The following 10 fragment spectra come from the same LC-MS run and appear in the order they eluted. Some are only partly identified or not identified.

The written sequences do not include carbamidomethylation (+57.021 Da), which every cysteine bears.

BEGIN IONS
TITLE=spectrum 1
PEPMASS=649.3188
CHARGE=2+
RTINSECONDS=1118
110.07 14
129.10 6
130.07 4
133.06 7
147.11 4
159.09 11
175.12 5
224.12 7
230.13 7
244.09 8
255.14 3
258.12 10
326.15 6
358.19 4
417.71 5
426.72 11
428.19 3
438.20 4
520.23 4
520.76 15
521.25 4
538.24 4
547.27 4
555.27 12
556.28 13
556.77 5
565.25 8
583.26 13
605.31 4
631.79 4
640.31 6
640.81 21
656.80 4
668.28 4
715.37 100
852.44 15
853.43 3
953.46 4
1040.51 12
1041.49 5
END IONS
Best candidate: not identified

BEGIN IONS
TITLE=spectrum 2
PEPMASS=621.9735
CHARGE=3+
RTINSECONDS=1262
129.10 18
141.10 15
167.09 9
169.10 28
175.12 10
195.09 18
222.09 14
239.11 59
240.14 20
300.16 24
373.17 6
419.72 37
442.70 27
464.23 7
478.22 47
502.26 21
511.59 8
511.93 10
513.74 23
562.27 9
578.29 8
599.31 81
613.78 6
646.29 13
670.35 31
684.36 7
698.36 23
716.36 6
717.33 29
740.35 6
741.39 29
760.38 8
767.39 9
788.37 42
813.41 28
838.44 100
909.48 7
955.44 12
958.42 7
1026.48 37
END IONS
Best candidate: no reliable match

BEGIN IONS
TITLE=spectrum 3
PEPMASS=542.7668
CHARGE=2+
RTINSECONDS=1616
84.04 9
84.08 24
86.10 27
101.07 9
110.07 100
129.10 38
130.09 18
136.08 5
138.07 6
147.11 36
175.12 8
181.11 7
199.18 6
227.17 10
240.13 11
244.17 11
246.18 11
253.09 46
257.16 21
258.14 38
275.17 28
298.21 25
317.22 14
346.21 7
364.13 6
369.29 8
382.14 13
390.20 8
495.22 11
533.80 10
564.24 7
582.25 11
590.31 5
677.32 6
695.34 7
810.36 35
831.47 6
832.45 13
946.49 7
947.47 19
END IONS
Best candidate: no confident match

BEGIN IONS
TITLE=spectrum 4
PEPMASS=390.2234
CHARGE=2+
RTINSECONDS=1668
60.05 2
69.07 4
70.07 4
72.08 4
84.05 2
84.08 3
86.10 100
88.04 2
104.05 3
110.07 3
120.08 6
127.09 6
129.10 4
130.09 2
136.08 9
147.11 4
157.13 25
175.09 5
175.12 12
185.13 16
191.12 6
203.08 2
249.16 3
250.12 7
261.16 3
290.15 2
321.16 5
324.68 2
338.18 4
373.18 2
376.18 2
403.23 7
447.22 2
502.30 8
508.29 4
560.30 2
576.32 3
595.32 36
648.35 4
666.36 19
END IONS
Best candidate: LAISGYR
Match probability: 0.35
Lower-ranked matches: ALSAVYR (0.10)
More than one sequence is compatible with the scan.
Peak labels (top candidate): 86.10 [imm L/I], 595.32 [y5], 157.13 [a2], 666.36 [y6], 185.13 [b2], 175.12 [y1], 136.08 [imm Y], 321.16 [y2-NH3], 338.18 [y2], 648.35 [y6-H2O], 324.68 [y6-H2O++], 60.05 [imm S]

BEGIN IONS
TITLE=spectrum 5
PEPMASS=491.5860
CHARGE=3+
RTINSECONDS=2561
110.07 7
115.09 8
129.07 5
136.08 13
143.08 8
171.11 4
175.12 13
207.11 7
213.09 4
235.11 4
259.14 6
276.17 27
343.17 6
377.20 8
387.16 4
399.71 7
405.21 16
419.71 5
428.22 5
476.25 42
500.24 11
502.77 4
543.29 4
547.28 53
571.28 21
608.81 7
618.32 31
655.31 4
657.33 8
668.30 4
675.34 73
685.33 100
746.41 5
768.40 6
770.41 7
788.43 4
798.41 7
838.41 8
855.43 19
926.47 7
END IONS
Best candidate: not identified

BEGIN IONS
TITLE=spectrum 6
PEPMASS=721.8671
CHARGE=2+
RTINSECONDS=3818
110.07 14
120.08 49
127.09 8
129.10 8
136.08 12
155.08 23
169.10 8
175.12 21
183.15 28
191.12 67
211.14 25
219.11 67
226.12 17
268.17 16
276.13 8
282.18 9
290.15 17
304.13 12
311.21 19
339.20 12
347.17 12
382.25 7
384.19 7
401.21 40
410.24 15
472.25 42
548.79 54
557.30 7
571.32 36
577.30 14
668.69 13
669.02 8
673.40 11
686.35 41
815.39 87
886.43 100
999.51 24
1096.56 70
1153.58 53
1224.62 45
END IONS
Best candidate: no reliable match

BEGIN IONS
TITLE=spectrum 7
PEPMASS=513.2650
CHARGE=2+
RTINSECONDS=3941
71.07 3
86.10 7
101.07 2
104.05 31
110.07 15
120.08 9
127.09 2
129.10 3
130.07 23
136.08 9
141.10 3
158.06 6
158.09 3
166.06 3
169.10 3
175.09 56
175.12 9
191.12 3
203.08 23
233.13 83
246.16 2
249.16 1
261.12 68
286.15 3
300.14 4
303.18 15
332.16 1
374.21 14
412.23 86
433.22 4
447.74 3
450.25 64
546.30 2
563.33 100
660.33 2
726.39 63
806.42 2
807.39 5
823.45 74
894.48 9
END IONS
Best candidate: MAP[Oxidation]FIFGAR
Match probability: 0.90
Peak labels: 563.33 [y5], 412.23 [y7++], 233.13 [int. P[Oxidation]F-CO], 823.45 [y7], 261.12 [int. P[Oxidation]F], 450.25 [y4], 175.09 [a2], 104.05 [imm M], 203.08 [b2], 303.18 [y3], 374.21 [int. P[Oxidation]FI], 175.12 [y1], 120.08 [imm F], 894.48 [y8], 86.10 [imm L/I], 433.22 [y4-NH3], 447.74 [y8++], 158.09 [y1-NH3], 286.15 [y3-NH3], 546.30 [y5-NH3], 806.42 [y7-NH3], 246.16 [y2], 332.16 [int. AP[Oxidation]F]

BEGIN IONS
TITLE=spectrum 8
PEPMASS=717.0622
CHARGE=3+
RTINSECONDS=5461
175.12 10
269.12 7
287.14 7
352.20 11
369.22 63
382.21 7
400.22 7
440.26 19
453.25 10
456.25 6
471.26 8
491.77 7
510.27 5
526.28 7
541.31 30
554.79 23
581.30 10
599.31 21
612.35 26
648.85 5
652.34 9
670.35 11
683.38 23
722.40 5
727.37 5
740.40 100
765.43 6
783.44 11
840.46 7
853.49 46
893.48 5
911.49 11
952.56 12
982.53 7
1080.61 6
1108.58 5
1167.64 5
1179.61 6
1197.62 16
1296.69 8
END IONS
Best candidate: no confident match

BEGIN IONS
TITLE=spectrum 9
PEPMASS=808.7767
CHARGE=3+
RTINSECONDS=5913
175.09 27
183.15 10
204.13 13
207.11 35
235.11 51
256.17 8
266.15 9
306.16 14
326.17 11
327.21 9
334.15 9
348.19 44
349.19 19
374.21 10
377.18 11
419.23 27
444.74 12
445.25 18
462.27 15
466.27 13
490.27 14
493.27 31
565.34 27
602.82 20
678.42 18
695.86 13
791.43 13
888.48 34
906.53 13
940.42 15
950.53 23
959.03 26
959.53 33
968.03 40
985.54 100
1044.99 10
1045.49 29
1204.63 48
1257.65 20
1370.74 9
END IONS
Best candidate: none found

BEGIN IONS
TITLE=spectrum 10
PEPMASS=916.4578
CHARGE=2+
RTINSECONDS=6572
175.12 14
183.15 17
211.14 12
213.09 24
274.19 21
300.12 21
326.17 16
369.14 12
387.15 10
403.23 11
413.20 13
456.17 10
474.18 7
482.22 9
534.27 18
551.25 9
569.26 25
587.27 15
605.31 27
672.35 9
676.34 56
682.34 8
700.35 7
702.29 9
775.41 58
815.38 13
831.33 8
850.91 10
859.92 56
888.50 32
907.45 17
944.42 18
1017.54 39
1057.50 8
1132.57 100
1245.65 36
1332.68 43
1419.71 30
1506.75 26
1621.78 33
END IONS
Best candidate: unknown

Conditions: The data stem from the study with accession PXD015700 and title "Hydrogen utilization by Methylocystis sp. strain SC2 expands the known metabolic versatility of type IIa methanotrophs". The sample comes from Methylocystis hydrogenophila. Recorded for this sample: strain: SC2; material: cells. The protein sample was treated with trypsin for digestion. Measurements were performed with Q Exactive as the instrument.